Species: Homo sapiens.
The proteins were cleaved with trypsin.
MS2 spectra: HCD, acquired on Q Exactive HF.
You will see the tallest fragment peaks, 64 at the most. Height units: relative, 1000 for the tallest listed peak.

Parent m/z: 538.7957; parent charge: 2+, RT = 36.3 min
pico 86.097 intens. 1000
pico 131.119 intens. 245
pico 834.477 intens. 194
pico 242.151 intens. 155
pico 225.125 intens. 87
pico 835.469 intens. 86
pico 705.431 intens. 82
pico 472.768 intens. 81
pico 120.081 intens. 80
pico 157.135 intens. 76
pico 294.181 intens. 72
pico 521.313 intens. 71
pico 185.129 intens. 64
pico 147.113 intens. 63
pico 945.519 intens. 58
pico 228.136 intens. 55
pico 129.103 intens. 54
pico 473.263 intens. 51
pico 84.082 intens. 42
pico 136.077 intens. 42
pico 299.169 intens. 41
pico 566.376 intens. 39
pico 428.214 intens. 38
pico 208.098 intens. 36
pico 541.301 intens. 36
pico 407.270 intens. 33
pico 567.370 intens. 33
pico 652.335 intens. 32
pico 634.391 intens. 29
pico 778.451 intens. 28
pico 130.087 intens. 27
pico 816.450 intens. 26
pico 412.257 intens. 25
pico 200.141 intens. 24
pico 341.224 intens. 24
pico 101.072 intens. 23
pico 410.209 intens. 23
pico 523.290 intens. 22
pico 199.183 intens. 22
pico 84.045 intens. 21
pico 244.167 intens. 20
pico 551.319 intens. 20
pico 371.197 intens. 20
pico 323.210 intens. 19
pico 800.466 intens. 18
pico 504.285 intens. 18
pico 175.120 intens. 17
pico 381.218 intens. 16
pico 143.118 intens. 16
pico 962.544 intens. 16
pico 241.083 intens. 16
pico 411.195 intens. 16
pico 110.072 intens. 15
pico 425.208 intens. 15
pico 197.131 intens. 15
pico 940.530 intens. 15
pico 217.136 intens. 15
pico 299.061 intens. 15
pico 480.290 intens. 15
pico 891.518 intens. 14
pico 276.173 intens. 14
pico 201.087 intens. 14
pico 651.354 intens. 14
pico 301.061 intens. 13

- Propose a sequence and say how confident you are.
  QLGEQNFIK (confidence 95%)

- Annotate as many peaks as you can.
    147.11 y1
  407.27 y3
  521.31 y4
  242.15 b2
  299.17 b3
  428.21 b4
  129.10 y1-H2O
  130.09 y1-NH3
  504.29 y4-NH3
  225.13 b2-NH3
  410.21 b4-H2O
  411.20 b4-NH3
  101.07 a1
  84.05 Imm-E-H2O
  84.08 Imm-K-NH3
  86.10 Imm-L/I
  120.08 Imm-F
Further peaks fit a co-eluting peptide: LQEALNLFK, charge 2, m/z 538.32; its peaks: y2 294.18, b3 371.20, y5 634.39, y6 705.43, y7 834.48